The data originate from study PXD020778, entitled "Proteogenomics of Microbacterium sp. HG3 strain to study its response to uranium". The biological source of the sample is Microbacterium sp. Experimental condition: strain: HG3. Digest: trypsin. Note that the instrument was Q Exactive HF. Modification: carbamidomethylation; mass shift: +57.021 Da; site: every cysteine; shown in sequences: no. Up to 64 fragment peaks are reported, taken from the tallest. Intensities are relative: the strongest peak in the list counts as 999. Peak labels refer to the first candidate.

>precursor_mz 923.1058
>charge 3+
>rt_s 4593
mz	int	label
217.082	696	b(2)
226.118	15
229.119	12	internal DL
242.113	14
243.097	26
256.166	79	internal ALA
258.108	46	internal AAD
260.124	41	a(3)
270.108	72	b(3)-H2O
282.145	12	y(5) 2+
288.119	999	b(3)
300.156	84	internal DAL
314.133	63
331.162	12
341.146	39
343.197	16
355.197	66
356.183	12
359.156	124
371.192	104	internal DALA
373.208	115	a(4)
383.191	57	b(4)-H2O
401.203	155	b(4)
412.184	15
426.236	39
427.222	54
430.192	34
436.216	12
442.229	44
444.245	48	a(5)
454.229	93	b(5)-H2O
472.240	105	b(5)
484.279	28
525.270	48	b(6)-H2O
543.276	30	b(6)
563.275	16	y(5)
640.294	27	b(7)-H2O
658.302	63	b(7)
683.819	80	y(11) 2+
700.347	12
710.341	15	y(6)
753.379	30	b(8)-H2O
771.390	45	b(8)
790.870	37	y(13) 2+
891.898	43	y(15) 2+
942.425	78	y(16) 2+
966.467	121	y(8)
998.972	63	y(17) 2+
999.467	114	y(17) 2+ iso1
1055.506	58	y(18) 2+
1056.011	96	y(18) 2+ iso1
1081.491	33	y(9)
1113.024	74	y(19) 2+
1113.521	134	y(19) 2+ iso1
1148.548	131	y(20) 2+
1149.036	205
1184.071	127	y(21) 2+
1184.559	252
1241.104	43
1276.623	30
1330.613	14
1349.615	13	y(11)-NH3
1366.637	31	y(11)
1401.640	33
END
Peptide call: TDALAADLLTSDVDERDQQFTTGER, probability 0.99
Molecular formula: C114H183N33O47
Mass error: +0.4 ppm
Share of listed intensity explained: 78%
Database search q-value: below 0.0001